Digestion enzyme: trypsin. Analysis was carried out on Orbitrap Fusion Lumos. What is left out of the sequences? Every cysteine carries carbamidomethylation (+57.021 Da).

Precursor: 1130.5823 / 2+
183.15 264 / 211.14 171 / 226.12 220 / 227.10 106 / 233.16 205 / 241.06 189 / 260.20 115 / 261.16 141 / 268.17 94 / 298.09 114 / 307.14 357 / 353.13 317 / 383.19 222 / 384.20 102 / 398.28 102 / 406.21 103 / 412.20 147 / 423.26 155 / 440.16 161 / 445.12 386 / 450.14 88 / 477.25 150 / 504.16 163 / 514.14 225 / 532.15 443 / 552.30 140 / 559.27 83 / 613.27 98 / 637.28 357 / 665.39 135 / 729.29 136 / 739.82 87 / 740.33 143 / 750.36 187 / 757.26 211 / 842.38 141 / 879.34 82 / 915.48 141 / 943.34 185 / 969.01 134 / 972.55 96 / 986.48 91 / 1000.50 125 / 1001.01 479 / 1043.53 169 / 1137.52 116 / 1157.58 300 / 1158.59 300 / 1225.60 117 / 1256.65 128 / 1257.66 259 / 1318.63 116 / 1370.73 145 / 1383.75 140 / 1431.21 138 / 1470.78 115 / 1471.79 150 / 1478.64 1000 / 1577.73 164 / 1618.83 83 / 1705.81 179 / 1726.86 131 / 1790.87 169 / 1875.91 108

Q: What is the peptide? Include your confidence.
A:
1. FLPLGDM[Oxidation]TLVNQSYLEYLK - 99%

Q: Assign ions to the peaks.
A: 233.16 a2+ | 260.20 y2+ | 261.16 b2+ | 423.26 y3+ | 552.30 y4+ | 665.39 y5+ | 915.48 y7+ | 1000.50 y17++ | 1043.53 y8+ | 1157.58 y9+ | 1158.59 y9+ isotope | 1256.65 y10+ | 1470.78 y12+ | 1471.79 y12+ isotope

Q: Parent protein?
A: Uncharacterized protein (EHI_036600, B1N497), residues 145 to 163.

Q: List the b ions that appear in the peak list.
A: b2.

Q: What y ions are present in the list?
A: y2, y3, y4, y5, y7, y8, y9, y10, y12 and y17.